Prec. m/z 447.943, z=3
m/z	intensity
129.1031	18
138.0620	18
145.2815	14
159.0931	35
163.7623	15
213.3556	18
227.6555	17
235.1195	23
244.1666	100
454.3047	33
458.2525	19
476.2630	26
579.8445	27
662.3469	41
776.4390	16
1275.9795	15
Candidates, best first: {"HPGIAWLLPIPK": "90%"}
Modifications: none
Molecular formula: C67H104N16O13
Calculated mass: 1340.7969 Da
Intensity explained: 72%
From protein: Cytochrome-c oxidase (DEACI_0711, A0A8S0WEF1)
Residues: 308-319
Taxon: Acididesulfobacillus acetoxydans
Observed mass: 1340.807 Da
Matched peaks:
* 244.17 = y2+
* 662.35 = b6+
* 159.09 = imm(W)
* 454.30 = y4+
* 476.26 = b5+
* 235.12 = b2+
* 458.25 = b5-H2O+
* 129.10 = y1-H2O+
* 227.66 = y4++

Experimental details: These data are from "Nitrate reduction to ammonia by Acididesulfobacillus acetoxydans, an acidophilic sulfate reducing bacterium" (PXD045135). The sample was obtained from Acididesulfobacillus acetoxydans. The sample: strain: DSM 29876; material: cells; medium: anoxic basal medium with glycerol and yeast extract; time: mid-exponential phase; treatment: nitrate as electron acceptor (20 mM nitrate). The peptides come from proteins digested with trypsin. How were the spectra acquired? On Orbitrap Exploris 480, using HCD.